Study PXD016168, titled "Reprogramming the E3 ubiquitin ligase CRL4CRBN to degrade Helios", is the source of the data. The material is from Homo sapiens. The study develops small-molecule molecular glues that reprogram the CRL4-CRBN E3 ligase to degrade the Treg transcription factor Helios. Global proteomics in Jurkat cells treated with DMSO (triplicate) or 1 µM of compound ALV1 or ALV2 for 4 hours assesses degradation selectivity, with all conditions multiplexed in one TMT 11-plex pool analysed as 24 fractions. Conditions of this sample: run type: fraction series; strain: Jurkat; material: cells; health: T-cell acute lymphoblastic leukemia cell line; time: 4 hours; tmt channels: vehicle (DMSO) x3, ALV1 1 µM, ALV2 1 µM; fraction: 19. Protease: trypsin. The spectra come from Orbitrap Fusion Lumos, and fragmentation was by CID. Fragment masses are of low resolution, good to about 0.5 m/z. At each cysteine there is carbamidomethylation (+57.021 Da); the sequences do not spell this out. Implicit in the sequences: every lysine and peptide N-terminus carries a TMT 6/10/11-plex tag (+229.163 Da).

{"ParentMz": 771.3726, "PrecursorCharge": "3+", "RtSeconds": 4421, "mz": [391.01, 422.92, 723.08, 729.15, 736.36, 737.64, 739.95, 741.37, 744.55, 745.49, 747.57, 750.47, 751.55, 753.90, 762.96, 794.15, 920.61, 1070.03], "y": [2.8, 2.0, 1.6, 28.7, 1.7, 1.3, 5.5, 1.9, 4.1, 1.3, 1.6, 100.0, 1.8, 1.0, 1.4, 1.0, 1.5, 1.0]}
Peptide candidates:
* M(ox)VRPDNCPEELYQLM(ox)R | good
Molecular formula: C94[13C]4H159N26[15N]O31S3 | Theoretical neutral mass: 2311.0962 Da | Protein match: Tyrosine-protein kinase Lck (LCK, P06239) | Protein positions: 459-474 | Species: Homo sapiens
Peaks accounted for: 422.92 -> b_5++, 729.15 -> b_10-NH3++ or b_4